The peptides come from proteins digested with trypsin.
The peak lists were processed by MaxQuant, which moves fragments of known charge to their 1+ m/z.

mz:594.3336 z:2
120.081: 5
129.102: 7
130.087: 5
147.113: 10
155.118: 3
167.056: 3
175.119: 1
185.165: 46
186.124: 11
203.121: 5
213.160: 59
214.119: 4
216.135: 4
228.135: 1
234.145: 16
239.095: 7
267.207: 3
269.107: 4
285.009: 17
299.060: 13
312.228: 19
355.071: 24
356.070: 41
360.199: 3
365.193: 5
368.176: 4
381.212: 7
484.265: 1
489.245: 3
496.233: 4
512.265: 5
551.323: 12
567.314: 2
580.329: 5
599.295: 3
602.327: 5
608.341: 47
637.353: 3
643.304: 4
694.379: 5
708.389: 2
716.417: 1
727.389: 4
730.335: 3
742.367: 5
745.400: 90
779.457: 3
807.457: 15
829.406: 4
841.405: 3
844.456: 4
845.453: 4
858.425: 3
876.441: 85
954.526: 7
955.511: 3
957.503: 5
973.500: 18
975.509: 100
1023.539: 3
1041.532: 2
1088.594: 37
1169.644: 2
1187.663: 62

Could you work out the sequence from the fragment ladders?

Precursor: m/z 594.3336; charge: 2+; neutral mass: 1186.653 Da.

From the C-terminus, the y series, with water plus one proton (19.018) as its origin:
y1 147.113: +128.095 = K
y2 234.145: +87.032 = S
y3 381.212: +147.067 = F
y5 551.323: +170.111 = possibly A + V, or G + L/I (order not shown)
y6 608.341: +57.018 = G
y7 745.400: +137.059 = H
y8 876.441: +131.041 = M
y9 975.509: +99.068 = V
y10 1088.594: +113.085 = L/I
MH+ minus the last y ion: 99.07 = V

For the b series, read from the N-terminus and start from a proton (1.007):
b2 213.160: +212.153 = possibly L/I + V (order not shown)
b3 312.228: +99.068 = V
b5 580.329: +268.101 = possibly H + M (order not shown)
b6 637.353: +57.024 = G
b8 807.457: +170.104 = possibly A + V, or G + L/I (order not shown)
b9 954.526: +147.069 = F
From the last b ion to the whole peptide (MH+, less water): 215.12 = possibly K + S (order not shown)

Partial sequence: VLVMHG<gap 170.104>FSK. Each L may be isoleucine.

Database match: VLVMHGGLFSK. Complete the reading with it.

Gap 170.104 -> GL (170.106)
Calculated mass 1186.653 Da; observed 1186.653 Da.

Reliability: confident
Ions assigned: 975.51 = y9 | 745.40 = y7 | 876.44 = y8 | 1187.66 = precursor | 213.16 = b2 | 608.34 = y6 | 185.17 = a2 | 1088.59 = y10 | 312.23 = b3 | 234.15 = y2 | 807.46 = b8 | 551.32 = y5 | 147.11 = y1 | 954.53 = b9 | 129.10 = y1-H2O | 381.21 = y3 | 957.50 = y9-H2O | 365.19 = HGGL internal | 130.09 = y1-NH3 | 580.33 = b5 | 120.08 = imm. F | 727.39 = y7-H2O | 368.18 = VMH internal | 269.11 = MH internal | 216.14 = y2-H2O | 1023.54 = b10-H2O | 637.35 = b6 | 779.46 = a8 | 858.43 = y8-H2O | 228.14 = GGL internal